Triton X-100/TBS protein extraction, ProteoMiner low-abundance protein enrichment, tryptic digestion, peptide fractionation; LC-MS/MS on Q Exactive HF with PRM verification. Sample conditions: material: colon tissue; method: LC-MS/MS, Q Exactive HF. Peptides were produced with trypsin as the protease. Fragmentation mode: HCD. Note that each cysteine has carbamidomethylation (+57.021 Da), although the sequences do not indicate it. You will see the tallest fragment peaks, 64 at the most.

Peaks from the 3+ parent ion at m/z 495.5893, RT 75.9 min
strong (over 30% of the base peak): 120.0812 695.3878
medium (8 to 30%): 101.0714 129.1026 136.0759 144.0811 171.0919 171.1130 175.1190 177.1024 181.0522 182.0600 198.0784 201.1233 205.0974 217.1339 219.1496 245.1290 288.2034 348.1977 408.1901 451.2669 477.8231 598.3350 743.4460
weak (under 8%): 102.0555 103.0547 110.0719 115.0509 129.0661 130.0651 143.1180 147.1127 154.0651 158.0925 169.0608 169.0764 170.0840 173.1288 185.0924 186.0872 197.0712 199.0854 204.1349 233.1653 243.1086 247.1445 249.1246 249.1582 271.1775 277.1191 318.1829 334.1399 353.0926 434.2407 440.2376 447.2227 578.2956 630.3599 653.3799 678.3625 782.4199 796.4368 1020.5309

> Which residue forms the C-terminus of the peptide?
R (arginine).

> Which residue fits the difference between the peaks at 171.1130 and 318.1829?
gap=147.0699; residue=phenylalanine (F); residue mass=147.0684

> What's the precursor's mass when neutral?
1483.746 Da, i.e. (m/z − 1.00728) × 3.

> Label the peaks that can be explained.
101.0714  imm. Q
102.0555  imm. E
115.0509  GG internal
120.0812  imm. F
136.0759  imm. Y
143.1180  a2
158.0925  y1-NH3
171.1130  b2
175.1190  y1
177.1024  GF-CO internal
186.0872  GQ internal
205.0974  GF internal
217.1339  PF-CO internal
243.1086  GGQ internal
245.1290  PF internal
249.1246  FE-CO internal
271.1775  y2-NH3
277.1191  FE internal
288.2034  y2
318.1829  b3
334.1399  GFE internal
348.1977  y5^2+
408.1901  PFY internal
434.2407  y3-NH3
447.2227  b4
451.2669  y3
598.3350  y4
678.3625  y5-NH3
695.3878  y5
796.4368  y6
1020.5309  y9-H2O

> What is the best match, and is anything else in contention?
LGFEGGQTPFYIR, confident

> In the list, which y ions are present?
y1, y2, y3, y4, y5 and y6.

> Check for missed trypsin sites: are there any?
The peptide contains none.

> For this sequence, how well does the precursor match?
The calculated m/z equals 495.5893; accordingly, the error equals +0.1 ppm.